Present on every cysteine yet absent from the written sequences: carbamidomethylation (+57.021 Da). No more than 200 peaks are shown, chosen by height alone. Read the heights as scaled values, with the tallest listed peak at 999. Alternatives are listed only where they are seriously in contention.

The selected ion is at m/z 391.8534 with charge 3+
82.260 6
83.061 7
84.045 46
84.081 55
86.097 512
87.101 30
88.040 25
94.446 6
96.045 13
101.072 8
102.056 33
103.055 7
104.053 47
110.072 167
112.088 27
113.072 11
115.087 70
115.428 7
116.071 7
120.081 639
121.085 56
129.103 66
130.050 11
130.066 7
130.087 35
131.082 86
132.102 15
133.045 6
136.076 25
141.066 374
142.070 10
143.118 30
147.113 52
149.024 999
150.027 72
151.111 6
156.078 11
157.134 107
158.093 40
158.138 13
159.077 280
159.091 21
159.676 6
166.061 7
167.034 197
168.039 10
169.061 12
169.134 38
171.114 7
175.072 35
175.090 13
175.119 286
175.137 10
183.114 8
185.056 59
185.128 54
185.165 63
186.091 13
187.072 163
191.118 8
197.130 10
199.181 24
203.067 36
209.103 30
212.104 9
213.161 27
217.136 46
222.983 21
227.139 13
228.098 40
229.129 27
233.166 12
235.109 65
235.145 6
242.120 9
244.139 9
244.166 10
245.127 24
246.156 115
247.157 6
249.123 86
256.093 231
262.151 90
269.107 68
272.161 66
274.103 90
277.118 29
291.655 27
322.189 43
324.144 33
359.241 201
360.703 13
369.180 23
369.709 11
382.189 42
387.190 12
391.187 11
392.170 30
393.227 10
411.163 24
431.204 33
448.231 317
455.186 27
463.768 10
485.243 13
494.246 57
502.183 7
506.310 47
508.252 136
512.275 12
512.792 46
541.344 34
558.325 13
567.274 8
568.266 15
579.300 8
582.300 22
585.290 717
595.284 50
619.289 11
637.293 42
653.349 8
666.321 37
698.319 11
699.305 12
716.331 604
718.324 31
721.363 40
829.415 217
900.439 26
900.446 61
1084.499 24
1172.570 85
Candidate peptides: {"ADSAIMHWSR": "99%"}
Mods: none
Chemical formula: C50H76N16O15S
Bond coverage: 8 of 9
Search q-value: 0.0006
Source protein: Clathrin heavy chain (SMACR_05963, A0A8S8ZQY1)
Organism: Sordaria macrospora
Order not fixed by the main ion series: A1-D2
Peak identities: y(4) 585.290; y(5) 716.331; Imm-L/I 86.097; y(3) 448.231; y(1) 175.119; a(2) 159.077; b(3)-18 256.093; y(6) 829.415; Imm-H 110.072; b(2) 187.072; int AI-28 157.134; b(3) 274.103; y(2) 262.151; int MH 269.107; int SAI 272.161; y(7) 900.446; int DS-18 185.056; y(8)^2 494.246; int AI 185.128; Imm-M 104.053; int IMH 382.189; y(1)-17 158.093; int DS 203.067; int DS-28 175.072; int HW 324.144; y(3)-17 431.204; Imm-L/I+i 87.101; Imm-R-17 112.088; int MHW 455.186; Imm-D 88.040; y(9)-18 1084.499; y(2)-17 245.127; Imm-W 159.091; y(4)-17 568.266; y(8)-18^2 485.243; int AI-28+i 158.138; b(2)-18 169.061; int DSAI 387.190; y(5)-17 699.305; y(5)-18 698.319; y(2)-18 244.139; y(4)-18 567.274

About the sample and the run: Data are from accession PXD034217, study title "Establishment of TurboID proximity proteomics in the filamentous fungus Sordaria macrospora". The analysed material came from Sordaria macrospora. The study establishes TurboID-based proximity labeling (BioID) in the filamentous fungus Sordaria macrospora, using the STRIPAK complex interactor SCI1 as bait. Four biological replicates of a deletion strain complemented with SCI1-TurboID and four of a control strain expressing free TurboID were biotin-boosted, and biotinylated proteins were affinity-enriched and quantified label-free. The sample: material: mycelium; medium: Sordaria Westergaard's medium with 50 nM biotin and 40 mg/L arginine; time: 4 days growth; treatment: biotin boost 10 µM, 30 min; extract: biotin affinity purification (Strep-Tactin). Proteins were digested with trypsin. Note that the instrument was Q Exactive HF. These are deconvoluted peaks, so an ion of higher charge, the precursor included, can appear at its 1+ m/z.